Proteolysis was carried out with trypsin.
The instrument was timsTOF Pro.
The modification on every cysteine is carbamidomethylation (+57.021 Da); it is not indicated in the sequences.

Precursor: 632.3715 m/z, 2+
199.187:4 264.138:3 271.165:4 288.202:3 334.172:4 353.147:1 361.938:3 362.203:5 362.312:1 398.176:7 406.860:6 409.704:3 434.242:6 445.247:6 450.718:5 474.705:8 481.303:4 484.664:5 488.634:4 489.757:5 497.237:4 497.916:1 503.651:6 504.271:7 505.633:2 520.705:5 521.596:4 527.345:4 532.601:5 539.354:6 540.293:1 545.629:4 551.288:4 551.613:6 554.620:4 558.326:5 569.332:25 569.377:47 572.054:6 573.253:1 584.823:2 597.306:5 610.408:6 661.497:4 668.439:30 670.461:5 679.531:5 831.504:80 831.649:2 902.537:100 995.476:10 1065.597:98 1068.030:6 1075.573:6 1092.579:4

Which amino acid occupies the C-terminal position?
Arginine [R].

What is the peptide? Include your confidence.
  VVYAYVPALIR (prob. 99%)

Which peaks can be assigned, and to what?
y2 (288.202), y5 (569.377), y6 (668.439), y7 (831.504), y8 (902.537), y9 (1065.597), b3 (362.203), internal VYA (334.172), internal VYAY (497.237)

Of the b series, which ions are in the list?
b3.